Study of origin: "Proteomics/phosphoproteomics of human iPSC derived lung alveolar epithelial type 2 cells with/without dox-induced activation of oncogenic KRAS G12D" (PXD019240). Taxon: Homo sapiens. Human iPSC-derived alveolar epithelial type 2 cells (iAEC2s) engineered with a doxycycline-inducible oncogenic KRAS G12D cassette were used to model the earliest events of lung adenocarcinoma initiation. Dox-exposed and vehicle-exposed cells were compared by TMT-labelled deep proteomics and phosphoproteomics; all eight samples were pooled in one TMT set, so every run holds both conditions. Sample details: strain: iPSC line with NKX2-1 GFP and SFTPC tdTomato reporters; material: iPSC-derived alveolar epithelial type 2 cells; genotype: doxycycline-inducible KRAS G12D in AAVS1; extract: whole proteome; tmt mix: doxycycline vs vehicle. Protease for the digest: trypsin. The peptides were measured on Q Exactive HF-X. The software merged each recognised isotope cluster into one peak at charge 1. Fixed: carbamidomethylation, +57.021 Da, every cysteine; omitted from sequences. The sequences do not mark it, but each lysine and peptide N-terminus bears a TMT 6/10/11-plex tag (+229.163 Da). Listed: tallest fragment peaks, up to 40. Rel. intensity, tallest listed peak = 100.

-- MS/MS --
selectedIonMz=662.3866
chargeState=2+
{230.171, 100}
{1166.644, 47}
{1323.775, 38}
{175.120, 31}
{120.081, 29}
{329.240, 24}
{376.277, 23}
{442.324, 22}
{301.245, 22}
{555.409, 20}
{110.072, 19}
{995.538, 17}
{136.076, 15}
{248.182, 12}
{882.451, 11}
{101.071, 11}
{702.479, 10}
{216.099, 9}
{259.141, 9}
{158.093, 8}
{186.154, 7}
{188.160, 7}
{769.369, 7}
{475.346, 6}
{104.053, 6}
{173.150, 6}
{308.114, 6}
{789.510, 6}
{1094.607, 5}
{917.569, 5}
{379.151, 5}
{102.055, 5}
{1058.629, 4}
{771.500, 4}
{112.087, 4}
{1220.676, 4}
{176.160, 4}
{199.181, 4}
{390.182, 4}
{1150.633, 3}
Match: VLIFSQMTR
Estimated confidence: 99%
Close rivals: none
Elemental formula: C57[13C]4H103N14[15N]O15S | Precursor mass error: +0.2 ppm | Intensity explained: 69% | Measured neutral mass: 1322.759 Da
Ions assigned:
101.071 → immonium Q
104.053 → immonium M
112.087 → immonium R-NH3
120.081 → immonium F
158.093 → y1-NH3
175.120 → y1
216.099 → internal SQ
230.171 → tag ion
259.141 → y2-NH3
301.245 → a1
329.240 → b1
390.182 → y3-NH3
442.324 → b2
555.409 → b3
702.479 → b4
769.369 → y6
771.500 → b5-H2O
789.510 → b5
882.451 → y7
917.569 → b6
995.538 → y8
1323.775 → p